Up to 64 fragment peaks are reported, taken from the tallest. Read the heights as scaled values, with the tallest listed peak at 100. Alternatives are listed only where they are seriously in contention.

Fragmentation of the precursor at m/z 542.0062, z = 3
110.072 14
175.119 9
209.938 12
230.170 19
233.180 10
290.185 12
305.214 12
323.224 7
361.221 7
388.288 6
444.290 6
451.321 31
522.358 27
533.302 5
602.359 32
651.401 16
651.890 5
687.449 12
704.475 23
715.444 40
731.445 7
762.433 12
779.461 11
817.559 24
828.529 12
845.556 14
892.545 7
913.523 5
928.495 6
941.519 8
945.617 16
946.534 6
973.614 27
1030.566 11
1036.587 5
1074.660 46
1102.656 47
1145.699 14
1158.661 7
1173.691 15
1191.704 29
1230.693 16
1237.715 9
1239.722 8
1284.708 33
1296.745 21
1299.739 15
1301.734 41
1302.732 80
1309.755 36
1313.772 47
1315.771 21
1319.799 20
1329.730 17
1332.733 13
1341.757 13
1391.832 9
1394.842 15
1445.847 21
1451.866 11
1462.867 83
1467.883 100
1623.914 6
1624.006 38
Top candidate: (tmtpro)-RTGILQEAK(tmtpro)
Certainty: secure, 99%
Mass error: +0.2 ppm
Bonds covered: 5 of 8
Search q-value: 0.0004
Species: Homo sapiens
Order taken from the database: R1-I4
Explained peaks:
305.214	tag ion
451.321	y1
522.358	y2
602.359	b3-NH3
651.401	y3
715.444	b4-NH3
762.433	y4-NH3
779.461	y4
817.559	a5
828.529	b5-NH3
845.556	b5
892.545	y5
945.617	a6
973.614	b6
1074.660	a7
1102.656	b7
1145.699	a8
1173.691	b8
1624.006	prec

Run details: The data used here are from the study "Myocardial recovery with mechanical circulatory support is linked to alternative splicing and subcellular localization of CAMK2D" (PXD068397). The sample was sourced from Homo sapiens. The digesting enzyme was trypsin. Tandem mass spectra were obtained on Q Exactive HF-X. Peaks come from MaxQuant's processed lists, in which most multiply charged fragments are given as 1+.